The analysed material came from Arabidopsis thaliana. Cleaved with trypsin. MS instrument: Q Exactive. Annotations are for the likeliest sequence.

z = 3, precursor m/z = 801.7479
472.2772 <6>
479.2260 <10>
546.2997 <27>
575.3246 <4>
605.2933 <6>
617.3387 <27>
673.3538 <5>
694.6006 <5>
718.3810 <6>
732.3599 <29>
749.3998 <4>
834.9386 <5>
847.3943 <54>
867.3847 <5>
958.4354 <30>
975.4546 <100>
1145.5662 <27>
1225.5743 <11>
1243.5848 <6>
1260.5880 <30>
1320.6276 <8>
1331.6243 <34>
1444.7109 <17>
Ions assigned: [(546.2997, "y5"), (617.3387, "y6 +A"), (732.3599, "y7 +D"), (847.3943, "y8 +D"), (975.4546, "y9 +Q"), (1145.5662, "y11 +GI"), (1260.5880, "y12 +D"), (1331.6243, "y13 +A"), (1444.7109, "y14 +L"), (605.2933, "b6"), (718.3810, "b7 +L"), (958.4354, "y9-NH3"), (479.2260, "y9-H2O²⁺")]
Interpretation: AAELYGLQILADGIQDDAGNVTR (confident)
Share of listed intensity explained: 87%; Backbone bonds with an ion: 11 of 22